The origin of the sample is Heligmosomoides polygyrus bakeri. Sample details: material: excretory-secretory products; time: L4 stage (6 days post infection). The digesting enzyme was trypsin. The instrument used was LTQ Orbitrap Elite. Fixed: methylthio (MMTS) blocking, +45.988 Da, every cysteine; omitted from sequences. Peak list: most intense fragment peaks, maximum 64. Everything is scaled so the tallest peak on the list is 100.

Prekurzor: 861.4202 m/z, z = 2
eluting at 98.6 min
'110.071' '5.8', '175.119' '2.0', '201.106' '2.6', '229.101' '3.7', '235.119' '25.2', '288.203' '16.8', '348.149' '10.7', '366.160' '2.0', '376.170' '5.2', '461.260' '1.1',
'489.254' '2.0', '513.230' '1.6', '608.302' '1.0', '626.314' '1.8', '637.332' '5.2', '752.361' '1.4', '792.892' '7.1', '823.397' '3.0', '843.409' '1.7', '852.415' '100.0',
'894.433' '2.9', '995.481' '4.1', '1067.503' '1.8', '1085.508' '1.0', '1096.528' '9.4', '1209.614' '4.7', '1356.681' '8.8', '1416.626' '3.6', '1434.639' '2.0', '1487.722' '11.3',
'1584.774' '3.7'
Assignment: HPMFITTAADAYDLR
Certainty: very high, 99%
Could also be: none close
Chemical formula: C77H116N20O23S; Calculated mass: 1720.8243 Da; Mass error: +0.9 ppm; Matched intensity: 99%; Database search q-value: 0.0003; Observed mass: 1720.826 Da
Peak labels: {"H immonium": 110.07, "y1": 175.12, "int PM-CO": 201.11, "int PM": 229.10, "b2": 235.12, "y2": 288.20, "b3-H2O": 348.15, "b3": 366.16, "int PMF": 376.17, "int PMFI": 489.25, "b4": 513.23, "b5-H2O": 608.30, "b5": 626.31, "y5": 637.33, "y6": 752.36, "y14^2": 792.89, "y7": 823.40, "precursor-H2O^2": 852.42, "y8": 894.43, "y9": 995.48, "b10-H2O": 1067.50, "b10": 1085.51, "y10": 1096.53, "y11": 1209.61, "y12": 1356.68, "b13-H2O": 1416.63, "b13": 1434.64, "y13": 1487.72, "y14": 1584.77}